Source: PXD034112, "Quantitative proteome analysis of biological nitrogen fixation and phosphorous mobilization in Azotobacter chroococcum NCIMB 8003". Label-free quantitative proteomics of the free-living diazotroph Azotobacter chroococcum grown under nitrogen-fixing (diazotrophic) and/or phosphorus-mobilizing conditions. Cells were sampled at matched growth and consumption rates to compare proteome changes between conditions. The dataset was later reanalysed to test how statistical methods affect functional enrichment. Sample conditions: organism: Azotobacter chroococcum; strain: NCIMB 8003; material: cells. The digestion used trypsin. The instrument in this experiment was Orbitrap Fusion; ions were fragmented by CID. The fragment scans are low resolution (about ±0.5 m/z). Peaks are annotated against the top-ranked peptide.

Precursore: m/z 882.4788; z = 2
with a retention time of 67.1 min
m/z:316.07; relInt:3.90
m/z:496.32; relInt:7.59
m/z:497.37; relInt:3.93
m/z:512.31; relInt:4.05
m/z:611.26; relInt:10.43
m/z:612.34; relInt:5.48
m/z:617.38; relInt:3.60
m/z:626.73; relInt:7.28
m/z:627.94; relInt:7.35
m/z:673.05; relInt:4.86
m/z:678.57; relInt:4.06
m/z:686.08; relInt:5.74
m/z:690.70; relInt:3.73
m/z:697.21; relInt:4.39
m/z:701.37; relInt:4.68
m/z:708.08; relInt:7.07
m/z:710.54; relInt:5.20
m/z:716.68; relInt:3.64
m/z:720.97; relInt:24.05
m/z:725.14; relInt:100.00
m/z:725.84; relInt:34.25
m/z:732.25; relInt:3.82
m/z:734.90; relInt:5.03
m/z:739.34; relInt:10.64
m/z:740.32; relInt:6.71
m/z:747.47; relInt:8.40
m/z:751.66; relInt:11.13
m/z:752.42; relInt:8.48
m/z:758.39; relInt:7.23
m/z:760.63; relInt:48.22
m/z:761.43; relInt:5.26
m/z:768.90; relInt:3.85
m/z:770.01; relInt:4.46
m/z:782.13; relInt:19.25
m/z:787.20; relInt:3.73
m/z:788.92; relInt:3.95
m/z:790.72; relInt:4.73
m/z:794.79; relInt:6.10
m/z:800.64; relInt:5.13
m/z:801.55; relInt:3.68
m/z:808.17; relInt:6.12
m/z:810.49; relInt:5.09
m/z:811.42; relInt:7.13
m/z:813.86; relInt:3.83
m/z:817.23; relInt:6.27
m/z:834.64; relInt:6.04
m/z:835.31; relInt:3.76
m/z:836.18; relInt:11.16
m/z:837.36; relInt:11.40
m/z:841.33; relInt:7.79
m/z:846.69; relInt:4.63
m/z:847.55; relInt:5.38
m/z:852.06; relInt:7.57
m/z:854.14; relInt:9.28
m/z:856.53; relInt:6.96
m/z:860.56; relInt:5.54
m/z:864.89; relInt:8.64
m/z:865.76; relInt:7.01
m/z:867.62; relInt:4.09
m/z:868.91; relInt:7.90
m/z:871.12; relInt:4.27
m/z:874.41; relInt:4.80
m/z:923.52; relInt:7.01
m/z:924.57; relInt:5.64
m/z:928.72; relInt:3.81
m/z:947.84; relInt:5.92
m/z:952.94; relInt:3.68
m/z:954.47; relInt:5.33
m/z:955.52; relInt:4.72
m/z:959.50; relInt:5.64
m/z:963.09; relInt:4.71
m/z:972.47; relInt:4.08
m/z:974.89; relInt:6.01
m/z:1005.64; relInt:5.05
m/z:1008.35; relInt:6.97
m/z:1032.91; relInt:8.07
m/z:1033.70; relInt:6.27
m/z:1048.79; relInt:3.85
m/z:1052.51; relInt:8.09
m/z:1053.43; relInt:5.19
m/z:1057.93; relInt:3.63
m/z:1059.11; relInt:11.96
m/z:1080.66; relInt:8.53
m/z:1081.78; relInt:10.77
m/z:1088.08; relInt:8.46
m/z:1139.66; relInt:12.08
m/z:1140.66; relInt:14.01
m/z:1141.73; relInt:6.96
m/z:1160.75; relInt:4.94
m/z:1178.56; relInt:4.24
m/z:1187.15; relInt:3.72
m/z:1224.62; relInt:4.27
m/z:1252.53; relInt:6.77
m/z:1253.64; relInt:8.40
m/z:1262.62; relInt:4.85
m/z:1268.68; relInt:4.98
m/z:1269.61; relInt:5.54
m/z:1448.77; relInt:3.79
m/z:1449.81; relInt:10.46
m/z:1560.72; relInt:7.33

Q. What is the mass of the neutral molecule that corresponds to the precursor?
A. Using (m/z − 1.00728) × 2, the mass is 1762.943 Da.

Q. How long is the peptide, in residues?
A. 16 residues in total.

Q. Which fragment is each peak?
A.
- y4, 496.32
- y5, 611.26
- y6, 739.34
- y7, 810.49
- y8, 923.52
- y9, 1052.51
- y10, 1139.66
- y11, 1252.53
- y13, 1448.77
- y13 2+, 725.14
- y14 2+, 760.63
- b5, 512.31
- b8, 841.33
- b9, 954.47
- b12, 1268.68
- b14, 1560.72
- y14-H2O 2+, 751.66
- y5 M+1, 612.34
- y9 M+1, 1053.43

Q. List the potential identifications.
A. MIAPVLSEIAKDYEGK 99%

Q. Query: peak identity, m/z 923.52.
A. That's y8 at m/z 923.52, in other words the last 8 residues (IAKDYEGK), charge 1+.

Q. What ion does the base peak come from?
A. m/z 725.14 corresponds to y13 2+, i.e. the last 13 residues (PVLSEIAKDYEGK), charge 2+.

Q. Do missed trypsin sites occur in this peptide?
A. 1, C-terminal to K11.

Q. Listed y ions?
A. y4, y5, y6, y7, y8, y9, y10, y11, y13 and y14.